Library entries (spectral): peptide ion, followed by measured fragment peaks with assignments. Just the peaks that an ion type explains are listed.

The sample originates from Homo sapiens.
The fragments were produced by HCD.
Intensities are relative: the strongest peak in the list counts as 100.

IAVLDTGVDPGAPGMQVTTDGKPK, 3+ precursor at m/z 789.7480
104.053 21 "Imm-M"
129.103 41 "y1-H2O"
130.087 10 "y1-NH3"
143.118 8 "AV-CO internal"
147.113 23 "y1"
155.082 27 "PG internal"
157.134 33 "a2"
171.113 14 "AV internal"
185.129 100 "b2"
185.165 17 "VL-CO internal"
213.160 7 "VL internal"
217.082 7 "DT internal"
226.119 17 "PGA internal"
226.156 10 "y2-H2O"
244.166 41 "y2"
258.147 12 "TGV internal"
270.109 13 "DPG internal"
284.197 52 "b3"
328.188 8 "VLD internal"
341.145 11 "DPGA internal"
373.171 17 "DTGV internal"
414.181 15 "PGMQ internal"
429.286 14 "y4"
513.248 11 "PGMQV internal"
629.827 48 "y12²⁺"
645.354 9 "y6"
742.383 46 "y15²⁺"
746.407 26 "y7"
845.476 17 "y8"
973.530 9 "y9"
1161.600 8 "y11"
1258.648 60 "y12"
1483.757 18 "y15"
Confidence in the match: 0.99